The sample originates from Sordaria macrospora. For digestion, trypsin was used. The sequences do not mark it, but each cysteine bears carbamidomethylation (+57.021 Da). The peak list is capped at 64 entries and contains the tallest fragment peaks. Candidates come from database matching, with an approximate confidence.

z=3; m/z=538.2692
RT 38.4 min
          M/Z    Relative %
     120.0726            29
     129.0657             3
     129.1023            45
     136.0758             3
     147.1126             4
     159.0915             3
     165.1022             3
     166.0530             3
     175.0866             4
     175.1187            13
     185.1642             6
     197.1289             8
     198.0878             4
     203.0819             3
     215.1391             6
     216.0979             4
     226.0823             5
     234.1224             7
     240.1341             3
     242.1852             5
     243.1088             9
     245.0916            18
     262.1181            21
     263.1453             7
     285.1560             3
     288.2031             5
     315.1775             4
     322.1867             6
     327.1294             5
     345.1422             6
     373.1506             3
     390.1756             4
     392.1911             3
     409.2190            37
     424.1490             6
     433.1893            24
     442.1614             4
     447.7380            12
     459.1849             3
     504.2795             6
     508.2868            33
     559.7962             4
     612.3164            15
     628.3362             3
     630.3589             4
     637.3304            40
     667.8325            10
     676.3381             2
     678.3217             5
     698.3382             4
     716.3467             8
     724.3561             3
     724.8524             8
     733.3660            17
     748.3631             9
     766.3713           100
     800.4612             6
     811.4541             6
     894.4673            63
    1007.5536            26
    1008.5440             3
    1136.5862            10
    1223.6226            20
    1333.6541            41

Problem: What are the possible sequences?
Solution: FNQSEIKEEVSFR
Reliability: secure, 99%

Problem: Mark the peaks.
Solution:
- y6, 766.37
- y7, 894.47
- y5, 637.33
- y3, 409.22
- y4, 508.29
- y8, 1007.55
- b2, 262.12
- y10, 1223.62
- b2-NH3, 245.09
- y12 2+, 733.37
- y10 2+, 612.32
- y1, 175.12
- y7 2+, 447.74
- y9, 1136.59
- y11-NH3 2+, 667.83
- NQ internal, 243.11
- y6-H2O, 748.36
- y12-NH3 2+, 724.85
- a2, 234.12
- y8 2+, 504.28
- QSE internal, 345.14
- y2, 322.19
- IK internal, 242.19
- QSE-H2O internal, 327.13
- QS-H2O internal, 198.09
- y9-H2O 2+, 559.80
- b3, 390.18
- QS internal, 216.10
- y12-H2O 2+, 724.36
- NQSE internal, 459.18
- y3-NH3, 392.19
- b3-NH3, 373.15
- y11 2+, 676.34

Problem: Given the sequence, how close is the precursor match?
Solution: Referenced to the computed m/z of 538.2704, the error is -2.2 ppm.

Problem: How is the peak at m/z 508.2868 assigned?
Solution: The annotation at m/z 508.2868 is y4, which stands for the last 4 residues (VSFR), charge 1+.

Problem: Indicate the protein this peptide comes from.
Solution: E3 ubiquitin-protein ligase (SMACR_02955, A0A8S8ZUU7), residues 808 to 820.